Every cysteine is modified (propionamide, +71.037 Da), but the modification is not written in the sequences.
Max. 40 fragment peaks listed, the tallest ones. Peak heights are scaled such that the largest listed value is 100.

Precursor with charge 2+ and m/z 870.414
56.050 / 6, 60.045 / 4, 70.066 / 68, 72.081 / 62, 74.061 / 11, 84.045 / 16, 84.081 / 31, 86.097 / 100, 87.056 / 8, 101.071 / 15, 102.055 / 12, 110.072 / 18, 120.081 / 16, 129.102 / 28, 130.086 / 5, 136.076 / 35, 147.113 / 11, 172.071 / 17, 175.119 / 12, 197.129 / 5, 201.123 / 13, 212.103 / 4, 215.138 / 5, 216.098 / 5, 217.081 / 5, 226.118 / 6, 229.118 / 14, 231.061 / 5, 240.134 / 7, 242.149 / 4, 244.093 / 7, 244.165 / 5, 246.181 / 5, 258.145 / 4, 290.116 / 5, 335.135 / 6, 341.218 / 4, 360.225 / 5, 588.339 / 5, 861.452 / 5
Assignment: GNYSTDQLCVLDNVK
Certainty: 99%
Runners-up: none close
PTMs: only the fixed ones | Molecular formula: C73H118N20O27S | Intensity explained: 70% | Protein: HEAT repeat-containing protein 3 (HEATR3, Q7Z4Q2) | Measured neutral mass: 1738.813 Da
Annotated peaks:
  60.045 immonium S
  72.081 immonium V
  74.061 immonium T
  84.045 immonium Q-NH3
  84.081 immonium K-NH3
  86.097 immonium L/I
  87.056 immonium N
  101.071 immonium Q
  129.102 y(1)-H2O
  130.086 y(1)-NH3
  136.076 immonium Y
  147.113 y(1)
  172.071 b(2)
  201.123 LD-CO internal
  216.098 DQ-CO internal
  217.081 TD internal
  229.118 LD internal
  242.149 QL internal
  244.093 DQ internal
  246.181 y(2)
  335.135 b(3)
  360.225 y(3)
  588.339 y(5)
  861.452 y(7)

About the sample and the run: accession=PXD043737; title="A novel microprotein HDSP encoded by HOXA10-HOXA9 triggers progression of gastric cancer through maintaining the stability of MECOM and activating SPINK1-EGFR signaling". The material is from Homo sapiens. Digested with trypsin. The spectra come from Q Exactive HF, and fragmentation was by HCD.